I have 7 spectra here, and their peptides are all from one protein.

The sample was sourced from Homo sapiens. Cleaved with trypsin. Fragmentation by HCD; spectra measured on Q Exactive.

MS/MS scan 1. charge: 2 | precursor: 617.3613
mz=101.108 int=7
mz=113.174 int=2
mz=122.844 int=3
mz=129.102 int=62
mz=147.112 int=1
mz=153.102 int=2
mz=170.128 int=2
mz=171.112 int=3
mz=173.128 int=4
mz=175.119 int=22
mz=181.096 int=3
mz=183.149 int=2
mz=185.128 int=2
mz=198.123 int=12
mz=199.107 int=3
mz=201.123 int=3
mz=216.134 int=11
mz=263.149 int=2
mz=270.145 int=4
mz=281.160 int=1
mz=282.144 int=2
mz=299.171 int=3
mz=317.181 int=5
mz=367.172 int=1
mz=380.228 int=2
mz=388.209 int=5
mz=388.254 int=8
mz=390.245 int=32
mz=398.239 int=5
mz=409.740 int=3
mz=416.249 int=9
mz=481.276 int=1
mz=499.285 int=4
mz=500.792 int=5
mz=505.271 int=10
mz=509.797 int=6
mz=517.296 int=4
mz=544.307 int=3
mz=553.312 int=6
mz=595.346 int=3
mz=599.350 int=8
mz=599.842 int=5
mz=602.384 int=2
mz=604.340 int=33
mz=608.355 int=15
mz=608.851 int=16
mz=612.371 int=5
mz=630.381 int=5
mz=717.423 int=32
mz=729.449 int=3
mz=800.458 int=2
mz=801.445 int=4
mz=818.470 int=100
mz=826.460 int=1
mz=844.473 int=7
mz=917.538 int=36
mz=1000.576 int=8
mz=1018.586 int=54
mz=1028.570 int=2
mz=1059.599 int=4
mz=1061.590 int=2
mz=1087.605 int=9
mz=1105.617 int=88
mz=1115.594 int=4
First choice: KSTVTIVDSKR (confidence 99%)
Assignments: {"y7": 818.470, "y10": 1105.617, "y9": 1018.586, "y8": 917.538, "y5": 604.340, "y3": 390.245, "y6": 717.423, "y1": 175.119, "precursor-NH3²⁺": 608.851, "precursor-H2O²⁺": 608.355, "b2-H2O": 198.123, "b2": 216.134, "y4": 505.271, "y10-H2O": 1087.605, "b4": 416.249, "a4": 388.254, "y9-H2O": 1000.576, "a1": 101.108, "b8": 844.473, "y9²⁺": 509.797, "y10²⁺": 553.312, "b4-H2O": 398.239, "y9-H2O²⁺": 500.792, "b3": 317.181, "b6": 630.381, "b6-H2O": 612.371, "b5-H2O": 499.285, "b5": 517.296, "b10": 1059.599, "TV-CO internal": 173.128, "y7-NH3": 801.445, "TV internal": 201.123, "b3-H2O": 299.171, "b2-NH3": 199.107, "y10-H2O²⁺": 544.307, "b7": 729.449, "y7²⁺": 409.740, "a6": 602.384, "y7-H2O": 800.458, "b8-H2O": 826.460}

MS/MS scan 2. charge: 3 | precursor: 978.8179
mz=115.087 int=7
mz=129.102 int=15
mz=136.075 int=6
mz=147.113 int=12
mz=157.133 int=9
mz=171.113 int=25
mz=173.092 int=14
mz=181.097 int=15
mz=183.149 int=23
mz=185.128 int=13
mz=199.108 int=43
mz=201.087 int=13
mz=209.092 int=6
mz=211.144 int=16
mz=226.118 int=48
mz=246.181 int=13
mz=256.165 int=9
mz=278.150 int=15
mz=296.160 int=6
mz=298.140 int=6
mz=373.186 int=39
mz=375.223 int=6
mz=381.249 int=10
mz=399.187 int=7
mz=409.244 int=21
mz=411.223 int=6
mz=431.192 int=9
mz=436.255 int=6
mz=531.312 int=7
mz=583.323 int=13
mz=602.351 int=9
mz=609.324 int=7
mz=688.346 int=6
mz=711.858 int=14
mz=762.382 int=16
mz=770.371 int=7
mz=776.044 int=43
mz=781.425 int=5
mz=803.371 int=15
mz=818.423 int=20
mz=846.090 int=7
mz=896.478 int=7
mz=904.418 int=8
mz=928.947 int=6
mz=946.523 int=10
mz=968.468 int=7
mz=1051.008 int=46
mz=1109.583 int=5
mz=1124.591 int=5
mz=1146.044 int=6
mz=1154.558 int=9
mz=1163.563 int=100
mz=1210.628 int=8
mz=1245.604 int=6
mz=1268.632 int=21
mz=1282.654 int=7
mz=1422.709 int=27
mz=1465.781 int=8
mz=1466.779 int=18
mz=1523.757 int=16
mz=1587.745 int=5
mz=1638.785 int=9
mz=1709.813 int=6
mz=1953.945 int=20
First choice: AEPTPLPQFPFADTPDTYKSEAGVEVK (confidence 99%)
Assignments: {"y21²⁺": 1163.563, "PQ internal": 226.118, "y19²⁺": 1051.008, "PT internal": 199.108, "PQF internal": 373.186, "y13": 1422.709, "PT-CO internal": 171.113, "PL-CO internal": 183.149, "PTPL internal": 409.244, "y23²⁺": 1268.632, "y18": 1953.945, "y8": 818.423, "y14": 1523.757, "y14²⁺": 762.382, "PL internal": 211.144, "y1-H2O": 129.102, "PT-H2O internal": 181.097, "PTP-H2O internal": 278.150, "a2": 173.092, "y13²⁺": 711.858, "b2": 201.087, "PLPQF internal": 583.323, "y2": 246.181, "y1": 147.113, "y9": 946.523, "PFAD internal": 431.192, "y6": 602.351, "y21-H2O²⁺": 1154.558, "y15": 1638.785, "y11": 1210.628, "b6": 609.324, "y18-H2O²⁺": 968.468, "y5": 531.312, "b4": 399.187, "y3": 375.223, "Imm-Y": 136.075, "y17²⁺": 928.947, "PLPQ internal": 436.255, "PTP internal": 296.160, "PQFPFA internal": 688.346, "y16": 1709.813, "b3": 298.140, "y10": 1109.583}

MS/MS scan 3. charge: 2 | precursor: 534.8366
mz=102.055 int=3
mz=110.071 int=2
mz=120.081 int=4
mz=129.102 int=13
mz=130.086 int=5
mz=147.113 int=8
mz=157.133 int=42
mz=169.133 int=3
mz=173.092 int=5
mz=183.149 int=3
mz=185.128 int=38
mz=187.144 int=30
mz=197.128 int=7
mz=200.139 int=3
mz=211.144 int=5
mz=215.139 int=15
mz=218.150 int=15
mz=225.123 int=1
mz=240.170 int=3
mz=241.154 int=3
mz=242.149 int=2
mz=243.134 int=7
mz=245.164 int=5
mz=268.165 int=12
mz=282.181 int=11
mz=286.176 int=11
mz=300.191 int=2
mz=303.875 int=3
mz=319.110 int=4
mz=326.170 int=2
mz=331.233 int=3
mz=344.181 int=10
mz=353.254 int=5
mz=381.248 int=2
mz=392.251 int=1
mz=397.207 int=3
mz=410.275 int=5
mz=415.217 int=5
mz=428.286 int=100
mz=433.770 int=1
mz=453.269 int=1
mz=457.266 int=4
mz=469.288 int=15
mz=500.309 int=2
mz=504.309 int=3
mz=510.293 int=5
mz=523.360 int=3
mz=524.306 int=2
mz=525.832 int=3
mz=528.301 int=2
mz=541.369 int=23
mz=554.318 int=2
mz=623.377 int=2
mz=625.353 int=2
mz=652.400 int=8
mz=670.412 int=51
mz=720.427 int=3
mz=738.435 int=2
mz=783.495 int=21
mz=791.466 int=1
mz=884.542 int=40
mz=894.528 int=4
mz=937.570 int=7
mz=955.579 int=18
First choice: IATLEIPLAK (confidence 99%)
Assignments: {"y4": 428.286, "y6": 670.412, "a2": 157.133, "y8": 884.542, "b2": 185.128, "TL-CO internal": 187.144, "y5": 541.369, "y7": 783.495, "y9": 955.579, "y9-H2O²⁺": 469.288, "TL internal": 215.139, "y2": 218.150, "y1-H2O": 129.102, "b3-H2O": 268.165, "b3": 286.176, "PLA internal": 282.181, "TLE internal": 344.181, "y1": 147.113, "y6-H2O": 652.400, "TL-H2O internal": 197.128, "y9-H2O": 937.570, "LE internal": 243.134, "AT internal": 173.092, "ATLE internal": 415.217, "b5-H2O": 510.293, "IP internal": 211.144, "y1-NH3": 130.086, "y4-H2O": 410.275, "TLEI internal": 457.266, "IP-CO internal": 183.149, "precursor-H2O²⁺": 525.832, "Imm-E": 102.055, "b7-H2O": 720.427, "y3": 331.233, "y2-H2O": 200.139, "TLE-H2O internal": 326.170, "b4-H2O": 381.248, "b6-H2O": 623.377, "b5": 528.301, "b7": 738.435, "a5": 500.309, "y7²⁺": 392.251, "LEIP internal": 453.269, "y8-H2O²⁺": 433.770, "LE-H2O internal": 225.123}

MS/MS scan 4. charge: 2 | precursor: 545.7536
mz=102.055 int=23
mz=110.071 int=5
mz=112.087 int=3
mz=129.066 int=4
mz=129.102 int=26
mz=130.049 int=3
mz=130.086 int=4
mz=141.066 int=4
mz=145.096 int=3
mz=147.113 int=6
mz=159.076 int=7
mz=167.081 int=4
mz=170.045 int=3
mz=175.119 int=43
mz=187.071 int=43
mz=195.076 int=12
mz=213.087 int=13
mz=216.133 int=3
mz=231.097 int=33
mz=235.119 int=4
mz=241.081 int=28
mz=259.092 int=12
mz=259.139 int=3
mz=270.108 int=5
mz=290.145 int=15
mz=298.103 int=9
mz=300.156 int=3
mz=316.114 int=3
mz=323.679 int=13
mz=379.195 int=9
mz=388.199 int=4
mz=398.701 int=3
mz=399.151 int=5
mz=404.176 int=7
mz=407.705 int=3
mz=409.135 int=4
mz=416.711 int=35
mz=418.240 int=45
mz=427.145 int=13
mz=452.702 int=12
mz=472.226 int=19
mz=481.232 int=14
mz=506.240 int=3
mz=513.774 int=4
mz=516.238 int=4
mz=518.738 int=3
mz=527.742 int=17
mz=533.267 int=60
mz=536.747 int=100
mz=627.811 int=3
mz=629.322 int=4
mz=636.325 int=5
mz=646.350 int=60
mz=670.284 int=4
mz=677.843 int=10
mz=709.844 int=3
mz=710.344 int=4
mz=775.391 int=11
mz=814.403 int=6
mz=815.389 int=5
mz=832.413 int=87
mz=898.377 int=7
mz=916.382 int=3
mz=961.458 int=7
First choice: EEGELDKDR (confidence 99%)
Assignments: {"precursor-H2O²⁺": 536.747, "y7": 832.413, "y5": 646.350, "y4": 533.267, "y3": 418.240, "y1": 175.119, "EG internal": 187.071, "y7²⁺": 416.711, "a2": 231.097, "b2-H2O": 241.081, "a1": 102.055, "y8-H2O²⁺": 472.226, "y2": 290.145, "y8²⁺": 481.232, "y5²⁺": 323.679, "b4-H2O": 427.145, "b2": 259.092, "y6": 775.391, "y6-H2O²⁺": 379.195, "b3-H2O": 298.103, "y8": 961.458, "b8-H2O": 898.377, "EG-CO internal": 159.076, "y7-H2O": 814.403, "y7-NH3": 815.389, "y4-NH3": 516.238, "y6²⁺": 388.199, "y5-NH3": 629.322, "GEL internal": 300.156, "b3": 316.114, "b8": 916.382, "Imm-R-NH3": 112.087, "y7-H2O²⁺": 407.705}

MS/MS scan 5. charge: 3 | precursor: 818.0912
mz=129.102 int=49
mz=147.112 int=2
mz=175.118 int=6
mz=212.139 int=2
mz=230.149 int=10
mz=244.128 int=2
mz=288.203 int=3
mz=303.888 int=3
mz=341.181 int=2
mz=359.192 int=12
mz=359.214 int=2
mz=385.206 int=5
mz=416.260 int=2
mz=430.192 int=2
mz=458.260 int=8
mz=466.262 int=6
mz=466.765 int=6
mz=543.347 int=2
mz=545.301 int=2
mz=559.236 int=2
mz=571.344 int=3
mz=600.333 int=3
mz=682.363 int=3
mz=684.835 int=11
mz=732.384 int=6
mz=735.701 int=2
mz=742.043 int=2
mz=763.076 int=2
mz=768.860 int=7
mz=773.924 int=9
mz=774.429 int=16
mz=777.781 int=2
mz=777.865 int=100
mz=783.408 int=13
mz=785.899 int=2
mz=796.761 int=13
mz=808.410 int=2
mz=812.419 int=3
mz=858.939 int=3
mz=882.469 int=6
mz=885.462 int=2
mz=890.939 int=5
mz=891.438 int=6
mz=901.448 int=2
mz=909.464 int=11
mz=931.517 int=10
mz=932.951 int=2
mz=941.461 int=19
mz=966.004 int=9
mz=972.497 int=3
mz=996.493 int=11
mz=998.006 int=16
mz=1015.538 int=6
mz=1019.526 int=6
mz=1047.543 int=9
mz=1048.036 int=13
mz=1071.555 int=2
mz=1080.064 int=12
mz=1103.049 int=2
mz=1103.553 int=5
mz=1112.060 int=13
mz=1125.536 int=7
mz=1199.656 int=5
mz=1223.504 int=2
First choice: TKEVITTKQEQM[Oxidation]HVTHEQIR (confidence 99%)
Assignments: {"y15²⁺": 941.461, "y16²⁺": 998.006, "y18²⁺": 1112.060, "precursor-CH4SO³⁺": 796.761, "y17²⁺ isotope": 1048.036, "y6": 783.408, "y18-CH4SO²⁺": 1080.064, "b3": 359.192, "y15-CH4SO²⁺": 909.464, "b2": 230.149, "y16-CH4SO²⁺": 966.004, "y17²⁺": 1047.543, "b4": 458.260, "y7": 882.469, "y17-CH4SO²⁺": 1015.538, "y14²⁺ isotope": 891.438, "y1": 175.118, "y8": 1019.526, "y18-NH3²⁺": 1103.553, "y14²⁺": 890.939, "b5": 571.344, "precursor-NH3³⁺": 812.419, "y14-CH4SO²⁺": 858.939, "y2": 288.203, "y5": 682.363, "b3-H2O": 341.181, "b13²⁺": 785.899, "b2-H2O": 212.139, "y3": 416.260, "y15-NH3²⁺": 932.951, "a5": 543.347, "y18-H2O²⁺": 1103.049, "y4": 545.301}

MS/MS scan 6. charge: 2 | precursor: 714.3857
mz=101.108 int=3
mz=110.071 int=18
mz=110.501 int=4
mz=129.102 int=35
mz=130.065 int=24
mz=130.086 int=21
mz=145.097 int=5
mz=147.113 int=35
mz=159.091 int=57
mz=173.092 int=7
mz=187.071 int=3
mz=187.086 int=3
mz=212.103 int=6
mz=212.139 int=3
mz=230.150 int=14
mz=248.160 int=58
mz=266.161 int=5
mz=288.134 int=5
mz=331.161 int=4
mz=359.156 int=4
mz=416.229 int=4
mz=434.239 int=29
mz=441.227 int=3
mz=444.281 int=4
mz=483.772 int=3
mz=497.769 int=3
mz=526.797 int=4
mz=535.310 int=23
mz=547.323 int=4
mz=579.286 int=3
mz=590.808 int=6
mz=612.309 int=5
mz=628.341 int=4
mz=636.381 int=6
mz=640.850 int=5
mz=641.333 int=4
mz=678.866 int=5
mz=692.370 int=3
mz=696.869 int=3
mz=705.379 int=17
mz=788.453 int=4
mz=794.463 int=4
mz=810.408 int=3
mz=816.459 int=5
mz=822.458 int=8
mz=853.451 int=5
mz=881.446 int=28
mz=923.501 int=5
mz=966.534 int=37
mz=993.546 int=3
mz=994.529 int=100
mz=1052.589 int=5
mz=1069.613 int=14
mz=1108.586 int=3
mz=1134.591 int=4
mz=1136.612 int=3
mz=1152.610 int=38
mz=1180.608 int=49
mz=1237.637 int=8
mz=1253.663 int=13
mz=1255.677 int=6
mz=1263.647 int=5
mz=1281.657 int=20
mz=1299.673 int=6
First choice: ATGEPRPTAIWTK (confidence 99%)
Assignments: {"b10": 994.529, "y2": 248.160, "Imm-W": 159.091, "b11": 1180.608, "a11": 1152.610, "a10": 966.534, "y1": 147.113, "y1-H2O": 129.102, "y3": 434.239, "b9": 881.446, "y9²⁺": 535.310, "y1-NH3": 130.086, "b12": 1281.657, "precursor-H2O²⁺": 705.379, "y2-H2O": 230.150, "y9": 1069.613, "a12": 1253.663, "b2": 173.092, "PRPTAI internal": 636.381, "b3-H2O": 212.103, "y11": 1255.677, "b11²⁺": 590.808, "y7": 816.459, "a2": 145.097, "b12-H2O": 1263.647, "a9": 853.451, "b6": 612.309, "WT internal": 288.134, "y12²⁺": 678.866, "y9-NH3": 1052.589, "b12²⁺": 641.333, "b4": 359.156, "y9-NH3²⁺": 526.797, "a4": 331.161, "y3-H2O": 416.229, "y4": 547.323, "y11²⁺": 628.341, "GE internal": 187.071, "b10²⁺": 497.769, "b8": 810.408, "Imm-K": 101.108, "b9²⁺": 441.227}

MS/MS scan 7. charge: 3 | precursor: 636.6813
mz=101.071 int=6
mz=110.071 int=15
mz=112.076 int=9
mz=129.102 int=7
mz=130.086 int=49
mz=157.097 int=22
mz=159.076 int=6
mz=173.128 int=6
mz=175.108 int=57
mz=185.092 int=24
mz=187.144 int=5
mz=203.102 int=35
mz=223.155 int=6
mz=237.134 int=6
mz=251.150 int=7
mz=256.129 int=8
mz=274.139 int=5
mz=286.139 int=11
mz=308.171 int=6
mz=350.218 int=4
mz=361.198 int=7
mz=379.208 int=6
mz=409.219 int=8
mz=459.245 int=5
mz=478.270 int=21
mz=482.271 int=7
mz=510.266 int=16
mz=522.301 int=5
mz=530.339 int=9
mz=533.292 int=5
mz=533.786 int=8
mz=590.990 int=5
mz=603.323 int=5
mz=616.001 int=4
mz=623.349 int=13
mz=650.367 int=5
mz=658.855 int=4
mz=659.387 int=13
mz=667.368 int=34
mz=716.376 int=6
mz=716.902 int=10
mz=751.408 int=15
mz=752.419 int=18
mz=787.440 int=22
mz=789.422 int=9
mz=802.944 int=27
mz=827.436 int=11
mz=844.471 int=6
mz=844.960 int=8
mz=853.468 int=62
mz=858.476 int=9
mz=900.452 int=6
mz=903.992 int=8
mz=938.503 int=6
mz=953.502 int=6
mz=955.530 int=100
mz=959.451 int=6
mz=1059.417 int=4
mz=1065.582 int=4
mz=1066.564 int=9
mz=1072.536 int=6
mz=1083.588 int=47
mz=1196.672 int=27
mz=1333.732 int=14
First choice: TTTTAVHIQPAQEQVRK (confidence 99%)
Assignments: {"y8": 955.530, "y15²⁺": 853.468, "a2": 175.108, "y1-NH3": 130.086, "y9": 1083.588, "b2": 203.102, "y11²⁺": 667.368, "y10": 1196.672, "y14²⁺": 802.944, "b2-H2O": 185.092, "y6": 787.440, "y8²⁺": 478.270, "y13²⁺": 752.419, "Imm-H": 110.071, "y11": 1333.732, "y5": 659.387, "b3-H2O": 286.139, "y12²⁺": 716.902, "y9-NH3": 1066.564, "y7": 858.476, "y4": 530.339, "TAVH internal": 409.219, "y15-NH3²⁺": 844.960, "y16²⁺": 903.992, "TTA-H2O internal": 256.129, "y9-NH3²⁺": 533.786, "HI internal": 251.150, "y1-H2O": 129.102, "AVH internal": 308.171, "VH internal": 237.134, "b9": 953.502, "y8-NH3": 938.503, "y15-H2O²⁺": 844.471, "HIQ internal": 379.208, "Imm-Q": 101.071, "HI-CO internal": 223.155, "TTA internal": 274.139, "y9-H2O²⁺": 533.292, "y11-NH3²⁺": 658.855, "VHI internal": 350.218, "y9-H2O": 1065.582}

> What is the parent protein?
Titin (TTN, Q8WZ42).